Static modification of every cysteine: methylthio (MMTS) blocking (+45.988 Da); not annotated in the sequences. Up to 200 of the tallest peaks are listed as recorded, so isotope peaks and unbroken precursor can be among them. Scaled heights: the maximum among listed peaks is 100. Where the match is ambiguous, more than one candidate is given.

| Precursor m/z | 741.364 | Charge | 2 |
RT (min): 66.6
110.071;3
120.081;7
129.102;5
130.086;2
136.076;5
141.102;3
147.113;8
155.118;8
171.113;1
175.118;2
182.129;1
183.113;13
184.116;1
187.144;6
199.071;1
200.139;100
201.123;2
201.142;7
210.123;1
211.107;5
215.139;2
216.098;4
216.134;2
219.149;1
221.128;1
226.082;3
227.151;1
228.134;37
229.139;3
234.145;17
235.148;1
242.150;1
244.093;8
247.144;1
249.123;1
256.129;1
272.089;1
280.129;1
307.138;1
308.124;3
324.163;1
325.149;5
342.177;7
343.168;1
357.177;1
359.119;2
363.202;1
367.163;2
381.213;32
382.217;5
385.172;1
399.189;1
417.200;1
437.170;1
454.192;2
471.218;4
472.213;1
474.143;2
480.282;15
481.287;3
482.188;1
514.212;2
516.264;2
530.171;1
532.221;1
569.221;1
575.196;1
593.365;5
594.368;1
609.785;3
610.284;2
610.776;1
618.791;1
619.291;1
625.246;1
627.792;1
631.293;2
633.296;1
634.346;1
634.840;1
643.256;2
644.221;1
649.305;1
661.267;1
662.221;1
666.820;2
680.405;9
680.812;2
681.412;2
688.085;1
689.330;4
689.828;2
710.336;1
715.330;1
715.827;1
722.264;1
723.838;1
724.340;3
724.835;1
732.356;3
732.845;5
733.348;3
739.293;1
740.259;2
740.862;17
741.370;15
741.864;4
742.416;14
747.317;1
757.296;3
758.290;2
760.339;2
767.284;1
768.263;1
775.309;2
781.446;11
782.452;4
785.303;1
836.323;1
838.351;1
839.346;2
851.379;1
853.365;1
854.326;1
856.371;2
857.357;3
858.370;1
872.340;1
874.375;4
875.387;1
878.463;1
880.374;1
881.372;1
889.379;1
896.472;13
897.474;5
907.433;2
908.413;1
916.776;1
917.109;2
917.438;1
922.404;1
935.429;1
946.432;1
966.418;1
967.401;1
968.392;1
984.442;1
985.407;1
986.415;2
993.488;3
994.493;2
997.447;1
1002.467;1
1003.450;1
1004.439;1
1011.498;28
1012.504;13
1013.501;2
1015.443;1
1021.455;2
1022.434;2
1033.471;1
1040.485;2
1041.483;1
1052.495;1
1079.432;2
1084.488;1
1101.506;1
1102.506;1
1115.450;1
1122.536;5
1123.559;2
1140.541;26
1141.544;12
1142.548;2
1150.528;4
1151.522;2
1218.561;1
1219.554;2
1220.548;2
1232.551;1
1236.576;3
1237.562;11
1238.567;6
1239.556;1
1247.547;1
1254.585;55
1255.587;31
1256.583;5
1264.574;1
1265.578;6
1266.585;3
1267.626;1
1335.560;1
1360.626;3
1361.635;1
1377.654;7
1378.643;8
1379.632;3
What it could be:
  NLNEDDTSLVFSK - 99%
Elemental formula: C63H100N16O25 | Calculated monoisotopic mass: 1480.7046 Da | Share of listed intensity explained: 67% | Bond coverage: 10 of 12 | Species: Rattus norvegicus | Order not shown by the fragments: N1-L2, T7-S8
Peak annotations: 200.14 a2; 1254.59 y11; 228.13 b2; 381.21 y3; 1255.59 y11 M+1; 1011.50 y9; 1140.54 y10; 234.15 y2; 480.28 y4; 896.47 y8; 183.11 int. SL-18; 1012.50 y9 M+1; 1141.54 y10 M+1; 1237.56 y11-17; 781.45 y7; 147.11 y1; 244.09 int. NE; 120.08 imm F; 342.18 b3; 201.14 a2 M+1; 1238.57 y11-17 M+1; 211.11 b2-17; 897.47 y8 M+1; 593.37 y5; 325.15 b3-17; 129.10 y1-18; 1122.54 y10-18; 382.22 y3 M+1; 1256.58 y11 M+2; 732.85 parent-17^2; 216.10 int. NE-28; 782.45 y7 M+1; 471.22 b4; 1236.58 y11-18; 733.35 parent-17^2 M+1; 732.36 parent-18^2; 229.14 b2 M+1; 481.29 y4 M+1; 226.08 int. NE-18; 993.49 y9-18; 130.09 y1-17; 216.13 y2-18; 359.12 int. NED; 1142.55 y10 M+2; 1013.50 y9 M+2; 454.19 b4-17; 201.12 int. SL; 994.49 y9-18 M+1; 474.14 int. NEDD; 985.41 b9-17; 627.79 y11^2; 357.18 int. LNE; 878.46 y8-18; 594.37 y5 M+1; 235.15 y2 M+1; 619.29 y11-18^2 M+1; 618.79 y11-18^2; 210.12 b2-18; 363.20 y3-18; 1084.49 b10-17; 569.22 b5-17; 184.12 int. SL-18 M+1; 1102.51 b10 M+1; 417.20 int. DTSL; 1101.51 b10; 324.16 b3-18; 219.15 int. VF-28; 247.14 int. VF

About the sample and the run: The sample under study is from Rattus norvegicus. Liver powder solubilised in 1% SDS, reduced with TCEP, alkylated with MMTS, SP4 cleanup, Lys-C/trypsin digestion, C18 desalting; 50 cm C18 nanoLC, 120 min gradient, Orbitrap Exploris 480 DDA with FAIMS (-40/-60 V). Sample conditions: strain: BXH6 recombinant inbred; material: liver; genotype: Tuft1 nonsense mutant. Enzyme: trypsin. Tandem mass spectra were obtained on Orbitrap Exploris 480 by means of HCD fragmentation.